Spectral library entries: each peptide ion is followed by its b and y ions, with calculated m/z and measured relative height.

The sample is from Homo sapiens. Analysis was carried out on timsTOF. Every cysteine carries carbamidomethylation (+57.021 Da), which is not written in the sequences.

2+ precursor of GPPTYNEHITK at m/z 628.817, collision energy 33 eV
[
741.389   97 = y6
896.390   71 = b8
904.452   55 = y7
1005.500   39 = y8
1009.474   51 = b9
1102.553   100 = y9
]

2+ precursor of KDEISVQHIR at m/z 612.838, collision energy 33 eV
[
373.172   79 = b3
425.262   73 = y3
486.256   87 = b4
553.320   57 = y4
573.288   100 = b5
652.389   82 = y5
739.421   94 = y6
852.505   69 = y7
981.548   78 = y8
1096.575   88 = y9
]

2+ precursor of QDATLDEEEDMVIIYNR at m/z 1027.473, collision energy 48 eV
[
416.178   100 = b4
452.225   94 = y3
529.262   70 = b5
565.309   98 = y4
644.289   17 = b6
678.393   63 = y5
773.331   55 = b7
777.462   76 = y6
902.374   10 = b8
1023.529   46 = y8
1031.416   23 = b9
1152.572   23 = y9
1376.552   68 = b12
1410.657   48 = y11
1525.684   24 = y12
]

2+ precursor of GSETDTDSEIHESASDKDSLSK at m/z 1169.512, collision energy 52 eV
[
375.151   96 = b4
434.261   61 = y4
549.288   30 = y5
1037.511   77 = y10
1166.554   100 = y11
1172.470   71 = b11
1301.513   14 = b12
1416.697   59 = y13
]

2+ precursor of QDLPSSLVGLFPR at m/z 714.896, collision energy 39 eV
[
244.093   61 = b2
357.177   17 = b3
454.230   100 = b4
741.378   91 = b7
840.446   41 = b8
888.530   18 = y8
1072.615   30 = y10
]

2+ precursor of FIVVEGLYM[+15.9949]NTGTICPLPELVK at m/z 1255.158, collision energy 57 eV
[
360.228   100 = b3
588.339   70 = b5
758.445   87 = b7
795.497   78 = y7
921.508   62 = b8
955.528   100 = y8
1226.681   70 = y11
]